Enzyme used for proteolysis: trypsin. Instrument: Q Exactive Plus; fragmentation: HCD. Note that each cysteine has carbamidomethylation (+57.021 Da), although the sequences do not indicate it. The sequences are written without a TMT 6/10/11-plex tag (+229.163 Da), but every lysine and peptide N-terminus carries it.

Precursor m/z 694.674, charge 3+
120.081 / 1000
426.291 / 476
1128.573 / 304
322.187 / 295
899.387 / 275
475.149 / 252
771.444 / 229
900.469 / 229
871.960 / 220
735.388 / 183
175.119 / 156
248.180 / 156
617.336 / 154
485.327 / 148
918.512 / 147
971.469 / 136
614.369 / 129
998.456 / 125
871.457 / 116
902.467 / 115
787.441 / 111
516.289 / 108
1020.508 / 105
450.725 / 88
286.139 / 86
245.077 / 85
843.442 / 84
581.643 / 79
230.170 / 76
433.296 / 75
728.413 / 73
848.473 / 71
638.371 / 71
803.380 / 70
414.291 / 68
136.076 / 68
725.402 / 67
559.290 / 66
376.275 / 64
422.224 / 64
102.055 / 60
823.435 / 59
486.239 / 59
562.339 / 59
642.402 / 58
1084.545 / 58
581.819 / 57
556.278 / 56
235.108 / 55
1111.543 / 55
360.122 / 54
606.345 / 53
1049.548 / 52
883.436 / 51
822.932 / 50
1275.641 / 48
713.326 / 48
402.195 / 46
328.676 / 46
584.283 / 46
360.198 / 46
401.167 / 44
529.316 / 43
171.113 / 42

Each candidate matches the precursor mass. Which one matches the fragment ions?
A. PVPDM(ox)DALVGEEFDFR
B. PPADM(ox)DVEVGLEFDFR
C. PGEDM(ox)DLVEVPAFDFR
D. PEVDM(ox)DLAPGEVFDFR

Candidate A.

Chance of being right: 99%
Ion assignments:
102.055: immonium E
120.081: immonium F
175.119: y1
230.170: whole tag
286.139: int. VGE
322.187: y2
360.122: int. PDM(ox)
426.291: b2
475.149: int. PDM(ox)D
556.278: y9²⁺
584.283: y4
638.371: b4
713.326: y5
899.387: y7
971.469: b7
998.456: y8
1084.545: b8
1111.543: y9